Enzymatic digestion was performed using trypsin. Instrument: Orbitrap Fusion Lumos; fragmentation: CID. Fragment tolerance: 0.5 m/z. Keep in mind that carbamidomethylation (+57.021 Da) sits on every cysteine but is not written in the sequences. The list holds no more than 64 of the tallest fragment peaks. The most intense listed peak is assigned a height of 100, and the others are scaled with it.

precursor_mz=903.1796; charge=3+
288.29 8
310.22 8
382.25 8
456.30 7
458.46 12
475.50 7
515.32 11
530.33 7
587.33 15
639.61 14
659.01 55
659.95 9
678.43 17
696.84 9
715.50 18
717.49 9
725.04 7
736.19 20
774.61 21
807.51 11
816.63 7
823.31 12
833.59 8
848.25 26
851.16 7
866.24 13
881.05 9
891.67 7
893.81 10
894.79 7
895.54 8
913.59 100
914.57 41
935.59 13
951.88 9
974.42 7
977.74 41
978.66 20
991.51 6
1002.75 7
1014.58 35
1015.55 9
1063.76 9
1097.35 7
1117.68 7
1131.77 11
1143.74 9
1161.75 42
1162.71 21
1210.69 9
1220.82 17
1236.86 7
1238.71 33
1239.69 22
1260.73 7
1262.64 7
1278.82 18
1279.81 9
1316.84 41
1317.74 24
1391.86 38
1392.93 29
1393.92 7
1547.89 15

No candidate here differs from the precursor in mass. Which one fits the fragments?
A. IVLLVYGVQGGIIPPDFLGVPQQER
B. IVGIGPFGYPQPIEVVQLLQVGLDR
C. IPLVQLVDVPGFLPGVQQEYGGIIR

Option C: IPLVQLVDVPGFLPGVQQEYGGIIR.

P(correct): 99%
Matched peaks:
659.01: y_12^2
1316.84: y_12
977.74: b_9
1391.86: b_13
1392.93: b_13 isotope
1317.74: y_12 isotope
1162.71: y_10
736.19: b_14-18^2
978.66: b_9 isotope
715.50: y_13^2
1278.82: b_12
678.43: y_6
866.24: y_16^2
935.59: y_8
458.46: y_4
823.31: b_16^2
807.51: y_7
515.32: y_5
1131.77: b_11
696.84: b_13^2
1279.81: b_12 isotope
1210.69: b_23^2
1063.76: y_9
288.29: y_2
1260.73: b_12-18
1097.35: b_20^2